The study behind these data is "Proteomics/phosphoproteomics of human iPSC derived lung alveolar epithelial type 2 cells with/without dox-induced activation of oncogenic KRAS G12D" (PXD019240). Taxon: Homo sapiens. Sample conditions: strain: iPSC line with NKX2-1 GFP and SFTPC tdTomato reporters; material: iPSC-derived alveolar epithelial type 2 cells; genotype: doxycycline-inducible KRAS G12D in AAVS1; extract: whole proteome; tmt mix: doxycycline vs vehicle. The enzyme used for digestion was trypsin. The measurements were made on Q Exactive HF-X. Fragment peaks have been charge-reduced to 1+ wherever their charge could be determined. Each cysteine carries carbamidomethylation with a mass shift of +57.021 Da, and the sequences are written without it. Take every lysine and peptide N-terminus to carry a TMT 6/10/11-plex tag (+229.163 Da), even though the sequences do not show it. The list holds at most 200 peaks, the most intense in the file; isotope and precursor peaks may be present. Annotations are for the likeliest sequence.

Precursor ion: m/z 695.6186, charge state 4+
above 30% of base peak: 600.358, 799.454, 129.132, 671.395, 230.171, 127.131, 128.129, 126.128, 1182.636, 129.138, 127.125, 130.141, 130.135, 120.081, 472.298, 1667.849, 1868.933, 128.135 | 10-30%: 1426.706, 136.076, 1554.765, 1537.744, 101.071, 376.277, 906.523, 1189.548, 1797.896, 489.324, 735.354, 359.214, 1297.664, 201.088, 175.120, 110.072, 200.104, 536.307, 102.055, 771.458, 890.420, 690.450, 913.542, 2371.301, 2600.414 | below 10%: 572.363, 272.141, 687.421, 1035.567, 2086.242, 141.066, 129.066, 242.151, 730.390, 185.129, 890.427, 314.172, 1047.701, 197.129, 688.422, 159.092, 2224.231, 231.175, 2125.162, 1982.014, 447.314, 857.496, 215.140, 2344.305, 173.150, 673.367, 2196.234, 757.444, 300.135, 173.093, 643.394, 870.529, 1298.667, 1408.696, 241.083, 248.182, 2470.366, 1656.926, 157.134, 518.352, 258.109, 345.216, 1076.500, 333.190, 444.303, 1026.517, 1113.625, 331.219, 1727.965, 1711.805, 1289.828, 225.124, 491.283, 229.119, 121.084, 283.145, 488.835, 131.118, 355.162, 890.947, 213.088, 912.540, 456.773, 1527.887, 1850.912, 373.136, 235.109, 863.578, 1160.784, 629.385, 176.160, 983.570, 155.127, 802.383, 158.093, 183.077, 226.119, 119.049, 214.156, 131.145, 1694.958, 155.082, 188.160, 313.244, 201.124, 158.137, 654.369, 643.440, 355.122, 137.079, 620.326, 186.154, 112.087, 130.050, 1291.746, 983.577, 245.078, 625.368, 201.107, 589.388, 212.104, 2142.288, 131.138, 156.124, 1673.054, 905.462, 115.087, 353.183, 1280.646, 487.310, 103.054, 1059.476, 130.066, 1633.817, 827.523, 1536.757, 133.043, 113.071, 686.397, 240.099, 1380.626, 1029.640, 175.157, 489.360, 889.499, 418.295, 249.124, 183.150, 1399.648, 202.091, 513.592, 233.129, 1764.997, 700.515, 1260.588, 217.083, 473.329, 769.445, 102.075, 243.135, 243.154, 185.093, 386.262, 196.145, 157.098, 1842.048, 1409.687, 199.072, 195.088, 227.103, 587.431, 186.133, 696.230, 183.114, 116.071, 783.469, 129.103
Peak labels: 600.358 b3, 799.454 b5, 129.132 tag reporter, 671.395 b4, 230.171 tag ion, 127.131 tag reporter, 128.129 tag reporter, 126.128 tag reporter, 1182.636 y8, 129.138 tag reporter, 127.125 tag reporter, 130.141 tag reporter, 130.135 tag reporter, 120.081 imm(F), 472.298 b2, 1667.849 y12, 128.135 tag reporter, 1426.706 y10, 1554.765 y11, 1537.744 y11-17, 101.071 imm(Q), 906.523 y6, 359.214 b1, 1297.664 y9, 201.088 internal AE, 175.120 y1, 200.104 internal QA, 102.055 imm(E), 771.458 a5, 690.450 y4, 572.363 a3, 1035.567 y7, 242.151 internal LQ, 185.129 internal IA, 314.172 internal IAE, 231.175 tag ion iso1, 215.140 internal EL-28, 173.093 internal AE-28, 1298.667 y9 iso1, 1408.696 y10-18, 157.134 internal IA-28, 258.109 internal QE, 333.190 y3, 444.303 a2, 331.219 a1, 225.124 internal EL-18, 121.084 imm(F) iso1, 912.540 b6, 1850.912 y14-17, 373.136 internal QED, 983.570 b7, 158.093 y1-17, 183.077 internal AE-18, 214.156 internal LQ-28, 131.145 tag reporter, 654.369 b4-17, 112.087 imm(R-17), 245.078 internal ED, 201.107 internal QA iso1, 131.138 tag reporter, 1280.646 y9-17, 487.310 internal EK, 1536.757 y11-18, 240.099 internal QE-18, 889.499 y6-17, 202.091 internal AE iso1, 217.083 internal ES, 102.075 imm(Q) iso1, 243.135 internal EL, 243.154 internal LQ iso1, 1409.687 y10-18 iso1, 199.072 internal ES-18, 186.133 internal IA iso1
Shortlist:
#1 ELQAQIAELQEDFESEKASR, 0.99
Modified residues: only the fixed ones
Elemental formula: C114[13C]8H197N29[15N]2O42
Calculated monoisotopic mass: 2778.4441 Da
Precursor error: +0.4 ppm
Explained intensity: 67%
Cleavages seen: 17 of 19
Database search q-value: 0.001
Source protein: Myosin-10 (MYH10, P35580)
Protein's organism: Homo sapiens
Order not shown by the fragments: S15-E16, A18-S19